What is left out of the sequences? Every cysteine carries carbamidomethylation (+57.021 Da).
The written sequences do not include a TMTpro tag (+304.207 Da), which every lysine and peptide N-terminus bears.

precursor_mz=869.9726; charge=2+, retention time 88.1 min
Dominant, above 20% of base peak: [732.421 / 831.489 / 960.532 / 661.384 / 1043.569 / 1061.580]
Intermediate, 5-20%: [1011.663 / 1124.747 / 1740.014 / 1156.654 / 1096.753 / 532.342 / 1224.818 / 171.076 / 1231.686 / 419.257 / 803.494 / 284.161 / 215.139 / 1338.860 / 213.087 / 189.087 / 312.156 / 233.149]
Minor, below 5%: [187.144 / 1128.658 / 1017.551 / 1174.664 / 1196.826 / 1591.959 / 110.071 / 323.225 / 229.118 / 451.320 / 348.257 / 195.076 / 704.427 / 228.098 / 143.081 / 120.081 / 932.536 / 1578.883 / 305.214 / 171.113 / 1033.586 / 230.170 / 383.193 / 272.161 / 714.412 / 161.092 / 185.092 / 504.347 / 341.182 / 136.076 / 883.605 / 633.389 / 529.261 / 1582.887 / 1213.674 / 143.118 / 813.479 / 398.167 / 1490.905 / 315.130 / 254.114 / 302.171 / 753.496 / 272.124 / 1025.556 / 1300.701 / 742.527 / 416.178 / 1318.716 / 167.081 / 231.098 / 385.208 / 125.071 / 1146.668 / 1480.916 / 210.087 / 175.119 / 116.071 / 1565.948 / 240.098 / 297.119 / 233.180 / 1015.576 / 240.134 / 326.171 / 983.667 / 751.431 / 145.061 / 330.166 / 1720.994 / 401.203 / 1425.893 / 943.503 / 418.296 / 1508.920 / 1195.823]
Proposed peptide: NLEAVETLGSTSTI
Posterior probability: 99%
Modifications: only the fixed ones
Molecular formula: C68[13C]7H128N16[15N]2O28
Mass error: -0.8 ppm
Bond coverage: 11 of 13
Cleavage: one end was not made by the enzyme
Peaks accounted for:
732.42,b4
831.49,b5
960.53,b6
661.38,b3
1043.57,b7-H2O
1061.58,b7
1156.65,b8-H2O
532.34,b2
171.08,internal-ST-H2O
1231.69,b9
419.26,b1
803.49,a5
215.14,y2-H2O
213.09,internal-ET-H2O
189.09,internal-ST
312.16,internal-VET-H2O
233.15,y2
1174.66,b8
229.12,internal-VE
704.43,a4
932.54,a6
305.21,tag ion
171.11,internal-AV
1033.59,a7
272.16,internal-TLG
714.41,b4-H2O
161.09,internal-ST-CO
504.35,a2
633.39,a3
1213.67,b9-H2O
143.12,internal-AV-CO
813.48,b5-H2O
302.17,y3-H2O
1300.70,b10-H2O
1318.72,b10
231.10,internal-ET
1146.67,a8
145.06,internal-GS
330.17,internal-VET
401.20,internal-AVET
943.50,b6-NH3

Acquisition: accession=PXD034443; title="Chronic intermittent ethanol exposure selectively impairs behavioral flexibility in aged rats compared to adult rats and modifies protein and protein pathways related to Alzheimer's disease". Organism of origin: Rattus norvegicus. Proteins were subjected to digestion with trypsin. The instrument in this experiment was Q Exactive HF.